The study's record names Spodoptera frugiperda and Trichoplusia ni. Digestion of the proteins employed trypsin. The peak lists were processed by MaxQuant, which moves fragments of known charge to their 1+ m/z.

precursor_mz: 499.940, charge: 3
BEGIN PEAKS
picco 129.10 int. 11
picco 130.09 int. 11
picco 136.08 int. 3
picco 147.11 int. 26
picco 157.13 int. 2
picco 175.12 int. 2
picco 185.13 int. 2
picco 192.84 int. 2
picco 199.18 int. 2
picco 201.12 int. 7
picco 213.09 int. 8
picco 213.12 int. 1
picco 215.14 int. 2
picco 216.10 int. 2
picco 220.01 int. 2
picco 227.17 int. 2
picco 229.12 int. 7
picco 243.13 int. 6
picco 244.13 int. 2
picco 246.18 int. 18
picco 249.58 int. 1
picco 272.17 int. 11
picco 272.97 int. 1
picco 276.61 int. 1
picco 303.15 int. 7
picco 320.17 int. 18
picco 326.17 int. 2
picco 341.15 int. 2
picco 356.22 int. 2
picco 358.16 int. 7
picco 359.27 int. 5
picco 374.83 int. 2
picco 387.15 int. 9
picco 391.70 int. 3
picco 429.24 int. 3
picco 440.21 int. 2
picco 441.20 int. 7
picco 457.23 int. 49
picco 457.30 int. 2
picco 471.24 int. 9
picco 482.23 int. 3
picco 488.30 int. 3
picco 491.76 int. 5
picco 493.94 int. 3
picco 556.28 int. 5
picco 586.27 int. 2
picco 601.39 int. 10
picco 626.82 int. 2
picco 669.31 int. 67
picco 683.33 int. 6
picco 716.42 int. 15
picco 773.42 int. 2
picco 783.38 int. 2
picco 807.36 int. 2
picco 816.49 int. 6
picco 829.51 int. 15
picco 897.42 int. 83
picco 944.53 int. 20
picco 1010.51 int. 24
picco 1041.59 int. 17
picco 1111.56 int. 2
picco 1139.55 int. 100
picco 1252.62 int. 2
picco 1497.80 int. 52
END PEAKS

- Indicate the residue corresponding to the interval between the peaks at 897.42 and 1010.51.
  That is a gap of 113.09, so it matches leucine or isoleucine (L/I) (residue mass 113.08).

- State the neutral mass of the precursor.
  1496.798 Da, from (m/z − 1.00728) × 3.

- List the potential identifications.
  YRHPDLDIEIVK
Certainty: 99%
Next best: none

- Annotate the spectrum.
  129.10 y1-H2O | 130.09 y1-NH3 | 136.08 immonium Y | 147.11 y1 | 213.09 internal PD | 215.14 internal IE-CO | 229.12 b3 2+ | 243.13 internal IE | 246.18 y2 | 303.15 b2-NH3 | 320.17 b2 | 356.22 internal IEI | 358.16 internal DIE | 359.27 y3 | 391.70 b6 2+ | 429.24 a3 | 440.21 b3-NH3 | 441.20 internal PDLD | 457.23 b3 | 471.24 internal LDIE | 488.30 y4 | 493.94 parent-H2O 3+ | 601.39 y5 | 626.82 b10 2+ | 669.31 b5 | 683.33 internal PDLDIE | 716.42 y6 | 829.51 y7 | 897.42 b7 | 944.53 y8 | 1010.51 b8 | 1041.59 y9 | 1139.55 b9 | 1252.62 b10 | 1497.80 parent

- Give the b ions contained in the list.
  b2, b3, b5, b6, b7, b8, b9 and b10.